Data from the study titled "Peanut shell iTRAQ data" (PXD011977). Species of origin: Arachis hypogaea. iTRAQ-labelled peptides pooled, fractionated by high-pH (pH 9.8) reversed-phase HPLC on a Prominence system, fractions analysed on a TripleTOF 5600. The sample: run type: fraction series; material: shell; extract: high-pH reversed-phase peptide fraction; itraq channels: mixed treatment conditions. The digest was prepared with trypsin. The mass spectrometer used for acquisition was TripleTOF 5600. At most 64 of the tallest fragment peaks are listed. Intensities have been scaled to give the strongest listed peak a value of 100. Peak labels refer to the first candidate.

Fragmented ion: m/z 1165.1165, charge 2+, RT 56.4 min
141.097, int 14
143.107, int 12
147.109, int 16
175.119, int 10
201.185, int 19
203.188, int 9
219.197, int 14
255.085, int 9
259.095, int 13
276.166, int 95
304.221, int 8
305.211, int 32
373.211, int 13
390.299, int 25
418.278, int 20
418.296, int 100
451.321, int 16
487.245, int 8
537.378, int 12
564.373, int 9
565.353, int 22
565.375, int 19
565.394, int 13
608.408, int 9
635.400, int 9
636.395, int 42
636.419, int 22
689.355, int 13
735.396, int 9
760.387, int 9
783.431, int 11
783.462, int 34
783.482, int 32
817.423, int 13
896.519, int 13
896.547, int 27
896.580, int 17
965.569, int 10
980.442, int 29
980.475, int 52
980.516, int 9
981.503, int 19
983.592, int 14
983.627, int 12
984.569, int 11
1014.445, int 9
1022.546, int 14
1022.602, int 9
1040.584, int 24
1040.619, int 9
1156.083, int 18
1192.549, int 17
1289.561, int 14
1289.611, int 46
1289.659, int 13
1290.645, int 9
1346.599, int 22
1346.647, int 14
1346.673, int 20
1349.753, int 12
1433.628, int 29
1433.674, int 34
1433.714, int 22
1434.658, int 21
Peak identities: 175.119 y1 | 276.166 y2 | 689.355 y6 | 760.387 y7 | 817.423 y8 | 980.475 y9 | 1192.549 y11 | 1289.611 y12 | 1346.647 y13 | 1433.674 y14 | 418.296 b1 | 565.375 b2 | 636.395 b3 | 783.462 b4 | 896.547 b5 | 983.592 b6 | 1040.619 b7 | 1349.753 b10 | 487.245 y4-NH3 | 965.569 b6-H2O | 1022.602 b7-H2O | 390.299 a1 | 537.378 a2 | 608.408 a3 | 1156.083 p-H2O²⁺ | 305.211 cleaved tag
Candidates, best first:
1. [iTRAQ8plex]-IFAFLSGPPDYGAGQLDTR | very strong, 99%
Mods: an iTRAQ 8-plex tag on the N-terminus
Calculated mass: 2328.2057 Da
Matched intensity: 53%
Bonds covered: 14 of 18
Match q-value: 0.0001
Residues the ladder does not order: P9-D10, G14-D17